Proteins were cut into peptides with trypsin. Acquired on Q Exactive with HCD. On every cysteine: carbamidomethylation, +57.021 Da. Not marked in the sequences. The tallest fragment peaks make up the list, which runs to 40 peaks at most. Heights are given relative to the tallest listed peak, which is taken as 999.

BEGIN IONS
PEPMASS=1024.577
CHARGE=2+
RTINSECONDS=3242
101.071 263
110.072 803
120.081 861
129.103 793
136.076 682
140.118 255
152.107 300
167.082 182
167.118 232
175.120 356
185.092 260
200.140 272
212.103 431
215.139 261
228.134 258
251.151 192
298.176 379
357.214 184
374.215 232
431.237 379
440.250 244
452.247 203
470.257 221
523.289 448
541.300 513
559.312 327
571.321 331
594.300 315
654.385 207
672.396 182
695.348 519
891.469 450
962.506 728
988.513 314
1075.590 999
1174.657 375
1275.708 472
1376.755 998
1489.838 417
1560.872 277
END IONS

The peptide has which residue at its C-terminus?
R = arginine.

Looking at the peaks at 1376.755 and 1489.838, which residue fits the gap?
Spacing 113.083 -> leucine or isoleucine (L/I), residue mass 113.084.

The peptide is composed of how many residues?
Residues: 20.

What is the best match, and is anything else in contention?
TTLTAAITTVLAK[Crotonyl]TYGGAAR [confident]

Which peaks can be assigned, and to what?
Y immonium: 136.076
y1: 175.120
b2-H2O: 185.092
int. TL: 215.139
b3-H2O: 298.176
int. LTAA: 357.214
y4: 374.215
y5: 431.237
b5-H2O: 470.257
b6-H2O: 541.300
b6: 559.312
y6: 594.300
b7-H2O: 654.385
b7: 672.396
y7: 695.348
y8: 891.469
y9: 962.506
y10: 1075.590
y11: 1174.657
y12: 1275.708
y13: 1376.755
y14: 1489.838
y15: 1560.872

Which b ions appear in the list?
b6 and b7.